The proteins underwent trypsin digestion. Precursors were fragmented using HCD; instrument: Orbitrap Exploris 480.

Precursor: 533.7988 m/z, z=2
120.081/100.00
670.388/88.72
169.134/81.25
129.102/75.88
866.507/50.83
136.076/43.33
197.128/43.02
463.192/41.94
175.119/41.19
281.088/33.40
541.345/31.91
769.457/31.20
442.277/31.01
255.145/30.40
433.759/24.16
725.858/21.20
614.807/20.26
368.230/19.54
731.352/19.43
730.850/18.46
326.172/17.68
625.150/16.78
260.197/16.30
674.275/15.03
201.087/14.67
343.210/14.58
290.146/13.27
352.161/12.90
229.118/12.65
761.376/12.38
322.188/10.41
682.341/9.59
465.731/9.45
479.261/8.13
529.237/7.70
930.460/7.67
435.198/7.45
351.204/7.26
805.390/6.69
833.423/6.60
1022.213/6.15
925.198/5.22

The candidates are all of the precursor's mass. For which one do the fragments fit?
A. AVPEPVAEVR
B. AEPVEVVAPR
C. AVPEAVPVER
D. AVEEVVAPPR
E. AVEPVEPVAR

Option B, AEPVEVVAPR. Matched b and y ions by option: 2 for A, 9 for B, 2 for C, 1 for D and 3 for E.

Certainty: 99%
Fragment matches:
mz,ion
670.388,y6
866.507,y8
175.119,y1
541.345,y5
769.457,y7
442.277,y4
255.145,y2-NH3
433.759,y8(2+)
326.172,EPV internal
201.087,b2
343.210,y3